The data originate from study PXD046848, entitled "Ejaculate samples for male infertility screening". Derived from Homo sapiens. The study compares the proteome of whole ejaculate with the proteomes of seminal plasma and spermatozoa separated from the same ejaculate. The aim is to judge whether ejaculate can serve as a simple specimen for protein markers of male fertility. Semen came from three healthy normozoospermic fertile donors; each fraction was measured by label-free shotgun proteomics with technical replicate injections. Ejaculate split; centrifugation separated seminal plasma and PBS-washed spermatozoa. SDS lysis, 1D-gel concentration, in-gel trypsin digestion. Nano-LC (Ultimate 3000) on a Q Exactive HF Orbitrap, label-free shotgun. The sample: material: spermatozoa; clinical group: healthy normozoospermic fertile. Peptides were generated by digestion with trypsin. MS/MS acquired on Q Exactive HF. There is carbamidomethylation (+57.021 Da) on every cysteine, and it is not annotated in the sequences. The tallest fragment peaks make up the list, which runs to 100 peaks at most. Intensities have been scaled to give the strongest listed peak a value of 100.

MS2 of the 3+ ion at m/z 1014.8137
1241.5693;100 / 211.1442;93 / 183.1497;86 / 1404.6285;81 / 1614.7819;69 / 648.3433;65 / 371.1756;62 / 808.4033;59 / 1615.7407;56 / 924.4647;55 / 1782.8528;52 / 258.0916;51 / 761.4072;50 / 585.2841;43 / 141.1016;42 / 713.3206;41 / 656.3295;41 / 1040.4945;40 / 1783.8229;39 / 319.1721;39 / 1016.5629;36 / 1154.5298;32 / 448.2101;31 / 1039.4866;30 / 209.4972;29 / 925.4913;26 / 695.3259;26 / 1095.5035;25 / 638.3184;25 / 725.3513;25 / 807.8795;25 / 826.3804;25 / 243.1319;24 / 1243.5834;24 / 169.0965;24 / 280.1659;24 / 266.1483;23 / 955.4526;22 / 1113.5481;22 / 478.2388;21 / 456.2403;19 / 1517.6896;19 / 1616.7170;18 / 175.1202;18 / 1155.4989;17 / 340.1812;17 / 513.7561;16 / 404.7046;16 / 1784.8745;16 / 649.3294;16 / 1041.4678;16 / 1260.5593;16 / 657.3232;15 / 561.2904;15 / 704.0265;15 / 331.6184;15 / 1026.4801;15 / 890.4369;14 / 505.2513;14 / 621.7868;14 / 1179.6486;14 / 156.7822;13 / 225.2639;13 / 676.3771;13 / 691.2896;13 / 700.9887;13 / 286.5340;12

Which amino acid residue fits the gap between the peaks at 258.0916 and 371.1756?
They sit 113.0840 apart, and that matches leucine or isoleucine (L/I) (residue mass 113.0841).

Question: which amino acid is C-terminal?
R, arginine.

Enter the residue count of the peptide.
It contains 28 residues.

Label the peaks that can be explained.
y1 +R = 175.1202 | y3 +GS = 319.1721 | y4 +E = 448.2101 | y5 +L = 561.2904 | y6 +S = 648.3433 | y7 +L = 761.4072 | y8 +Y = 924.4647 | y9 +D = 1039.4866 | y10 +D = 1154.5298 | y11 +S = 1241.5693 | y12 +Y = 1404.6285 | y13 +L = 1517.6896 | y14 +P = 1614.7819 | y14++ = 807.8795 | y16 +PA = 1782.8528 | b2 +PC = 258.0916 | b3 +I = 371.1756 | b7 = 713.3206 | b9 +LE = 955.4526 | b10 +A = 1026.4801 | b7-H2O = 695.3259 | b8-H2O = 808.4033 | b11-H2O = 1095.5035 | int(PA-CO) = 141.1016 | int(PA) = 169.0965 | int(IP-CO) = 183.1497 | int(IP) = 211.1442 | int(LE) = 243.1319 | int(PAP) = 266.1483 | int(PSGTLE) = 585.2841 | int(PLYSDD) = 691.2896

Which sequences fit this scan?
PCIPSGTLEASFPAPLYSDDYLSLEGSR
ID confidence: 99%
Could also be: none in contention